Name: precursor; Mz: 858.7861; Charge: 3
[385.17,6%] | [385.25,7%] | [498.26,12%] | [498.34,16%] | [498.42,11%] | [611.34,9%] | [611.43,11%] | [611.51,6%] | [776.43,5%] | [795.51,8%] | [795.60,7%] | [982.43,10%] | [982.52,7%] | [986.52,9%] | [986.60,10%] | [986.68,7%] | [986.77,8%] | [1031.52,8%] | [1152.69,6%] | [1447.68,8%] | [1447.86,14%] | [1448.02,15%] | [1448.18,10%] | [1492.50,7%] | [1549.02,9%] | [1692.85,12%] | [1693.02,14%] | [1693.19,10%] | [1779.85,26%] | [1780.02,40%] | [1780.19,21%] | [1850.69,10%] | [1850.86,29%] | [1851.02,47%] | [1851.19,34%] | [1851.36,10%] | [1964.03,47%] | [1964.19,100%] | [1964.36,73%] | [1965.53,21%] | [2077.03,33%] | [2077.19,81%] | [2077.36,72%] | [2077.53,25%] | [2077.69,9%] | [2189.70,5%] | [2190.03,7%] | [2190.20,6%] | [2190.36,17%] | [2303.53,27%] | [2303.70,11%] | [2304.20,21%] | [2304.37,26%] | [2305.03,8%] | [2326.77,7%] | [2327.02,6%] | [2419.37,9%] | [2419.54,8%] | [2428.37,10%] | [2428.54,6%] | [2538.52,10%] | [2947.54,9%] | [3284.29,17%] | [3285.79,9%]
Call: [Carbamidomethyl]-VNNLIIASGSTPNHLPLPGFDQGR 30%
Observed mass: 2573.336 Da
Explained peaks:
[385.17,6%] ? | [385.25,7%] b3 | [498.26,12%] ? | [498.34,16%] b4 | [498.42,11%] ? | [611.34,9%] ? | [611.43,11%] b5 | [611.51,6%] ? | [776.43,5%] y7 | [795.51,8%] b7 | [795.60,7%] ? | [982.43,10%] y19^2 | [982.52,7%] ? | [986.52,9%] ? | [986.60,10%] y9 | [986.68,7%] ? | [986.77,8%] ? | [1031.52,8%] ? | [1152.69,6%] y22^2 | [1447.68,8%] ? | [1447.86,14%] ? | [1448.02,15%] y13 | [1448.18,10%] ? | [1492.50,7%] ? | [1549.02,9%] y14 | [1692.85,12%] ? | [1693.02,14%] y16 | [1693.19,10%] ? | [1779.85,26%] ? | [1780.02,40%] y17 | [1780.19,21%] ? | [1850.69,10%] ? | [1850.86,29%] ? | [1851.02,47%] y18 | [1851.19,34%] ? | [1851.36,10%] ? | [1964.03,47%] ? | [1964.19,100%] y19 | [1964.36,73%] ? | [1965.53,21%] ? | [2077.03,33%] ? | [2077.19,81%] y20 | [2077.36,72%] ? | [2077.53,25%] ? | [2077.69,9%] ? | [2189.70,5%] ? | [2190.03,7%] ? | [2190.20,6%] ? | [2190.36,17%] y21 | [2303.53,27%] ? | [2303.70,11%] ? | [2304.20,21%] y22 | [2304.37,26%] ? | [2305.03,8%] ? | [2326.77,7%] ? | [2327.02,6%] ? | [2419.37,9%] ? | [2419.54,8%] ? | [2428.37,10%] ? | [2428.54,6%] ? | [2538.52,10%] ? | [2947.54,9%] ? | [3284.29,17%] ? | [3285.79,9%] ?

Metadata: The study covers Mycoplasmoides genitalium G37 and Mycoplasma mycoides subsp. capri str. GM12. Sample details: strain: JCVI-Syn3A; material: membrane-enriched cell fraction; genotype: synthetic minimal genome; medium: SP4 medium with 3 mg/mL maltose; time: stationary phase; extract: trypsin/Lys-C digest, C18 cleanup. The protease here was trypsin. These spectra were measured on LTQ Orbitrap Velos Pro. Low-resolution MS/MS; allow 0.5 m/z on fragment masses.